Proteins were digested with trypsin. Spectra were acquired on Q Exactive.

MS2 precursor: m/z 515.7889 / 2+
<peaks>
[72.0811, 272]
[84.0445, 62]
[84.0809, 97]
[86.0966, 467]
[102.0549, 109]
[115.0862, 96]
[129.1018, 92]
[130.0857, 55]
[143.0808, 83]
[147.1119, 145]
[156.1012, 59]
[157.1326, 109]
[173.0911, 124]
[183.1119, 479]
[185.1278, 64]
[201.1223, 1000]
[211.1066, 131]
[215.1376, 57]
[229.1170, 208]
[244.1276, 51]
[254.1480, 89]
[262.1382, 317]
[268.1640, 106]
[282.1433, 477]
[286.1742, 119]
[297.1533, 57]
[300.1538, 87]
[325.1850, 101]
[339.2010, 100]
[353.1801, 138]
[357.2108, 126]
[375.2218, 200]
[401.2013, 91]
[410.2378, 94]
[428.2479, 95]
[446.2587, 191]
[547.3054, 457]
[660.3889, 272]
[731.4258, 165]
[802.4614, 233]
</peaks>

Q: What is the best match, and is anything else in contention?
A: EVAAITALDK
Confidence: 0.99
Lower-ranked matches: none close

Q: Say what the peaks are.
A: 72.0811 V immonium; 84.0445 E-H2O immonium; 84.0809 K-NH3 immonium; 86.0966 L/I immonium; 102.0549 a1+; 115.0862 internal-AA-CO; 129.1018 y1-H2O+; 130.0857 y1-NH3+; 143.0808 internal-AA; 147.1119 y1+; 157.1326 internal-AI-CO; 173.0911 internal-TA; 185.1278 internal-AI; 201.1223 a2+; 211.1066 b2-H2O+; 215.1376 internal-IT; 229.1170 b2+; 244.1276 y2-H2O+; 262.1382 y2+; 268.1640 internal-AIT-H2O; 282.1433 b3-H2O+; 286.1742 internal-AIT; 300.1538 b3+; 353.1801 b4-H2O+; 357.2108 y3-H2O+; 375.2218 y3+; 401.2013 internal-TALD; 428.2479 y4-H2O+; 446.2587 y4+; 547.3054 y5+; 660.3889 y6+; 731.4258 y7+; 802.4614 y8+

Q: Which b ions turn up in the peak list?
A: b2 and b3.

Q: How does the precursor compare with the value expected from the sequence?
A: We calculate m/z 515.7926, so the error is -7.2 ppm.

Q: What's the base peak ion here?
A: Peak at m/z 201.1223, assigned a2+: the first 2 residues (EV), charge 1+, minus CO.